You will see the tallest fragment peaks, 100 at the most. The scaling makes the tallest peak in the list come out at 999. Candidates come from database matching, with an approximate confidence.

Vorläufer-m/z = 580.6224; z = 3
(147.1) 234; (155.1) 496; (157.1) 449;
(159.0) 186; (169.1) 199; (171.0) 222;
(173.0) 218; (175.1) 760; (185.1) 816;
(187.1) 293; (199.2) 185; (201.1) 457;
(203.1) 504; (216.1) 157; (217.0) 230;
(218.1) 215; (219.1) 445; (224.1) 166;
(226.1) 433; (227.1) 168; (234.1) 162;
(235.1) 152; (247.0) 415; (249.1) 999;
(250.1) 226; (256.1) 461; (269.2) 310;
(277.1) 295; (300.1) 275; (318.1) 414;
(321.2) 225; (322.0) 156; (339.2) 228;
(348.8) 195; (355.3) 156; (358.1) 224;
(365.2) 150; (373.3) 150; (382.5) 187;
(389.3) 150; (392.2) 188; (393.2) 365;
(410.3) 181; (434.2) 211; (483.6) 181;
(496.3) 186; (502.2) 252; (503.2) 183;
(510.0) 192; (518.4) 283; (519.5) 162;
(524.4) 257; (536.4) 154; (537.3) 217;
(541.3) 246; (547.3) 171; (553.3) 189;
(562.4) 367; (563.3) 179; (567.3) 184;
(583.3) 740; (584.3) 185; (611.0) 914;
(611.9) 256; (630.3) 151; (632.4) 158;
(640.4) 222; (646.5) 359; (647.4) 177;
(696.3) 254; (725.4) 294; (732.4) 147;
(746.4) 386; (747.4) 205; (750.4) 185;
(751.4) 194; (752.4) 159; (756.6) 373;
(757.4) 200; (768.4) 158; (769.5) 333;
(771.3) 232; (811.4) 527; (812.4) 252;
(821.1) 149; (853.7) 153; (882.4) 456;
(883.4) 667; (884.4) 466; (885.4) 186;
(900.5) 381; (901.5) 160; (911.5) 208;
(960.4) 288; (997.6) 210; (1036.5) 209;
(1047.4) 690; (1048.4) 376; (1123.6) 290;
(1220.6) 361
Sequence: TTDMAPSK(+8)ETEMALAK(+8)
Match confidence: very high
Lower-ranked matches: none
Modifications: a heavy SILAC label on K8 and a heavy SILAC label on K16; Calculated mass: 1738.8452 Da; Error: +0.1 ppm; Intensity explained: 30%; Taxon: Homo sapiens; Observed mass: 1738.845 Da
Ions assigned: 155.1 = y1 +K(+8), 226.1 = y2 +A, 339.2 = y3 +L, 410.3 = y4 +A, 541.3 = y5 +M, 771.3 = y7 +TE, 900.5 = y8 +E, 1036.5 = y9 +K(+8), 1123.6 = y10 +S, 562.4 = y10++, 1220.6 = y11 +P, 611.0 = y11++, 646.5 = y12++ +A, 769.5 = y14++ +DM, 203.1 = b2 +TT, 318.1 = b3 +D, 321.2 = y3-H2O, 392.2 = y4-H2O, 185.1 = b2-H2O, 300.1 = b3-H2O, 502.2 = b5-H2O, 175.1 = a2, 901.5 = y8 isotope

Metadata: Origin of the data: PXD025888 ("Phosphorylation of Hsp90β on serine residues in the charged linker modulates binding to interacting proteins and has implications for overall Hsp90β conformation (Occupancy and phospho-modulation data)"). Source species: Homo sapiens. These spectra were measured on Orbitrap Fusion. Fragment m/z values are accurate only to about 0.5.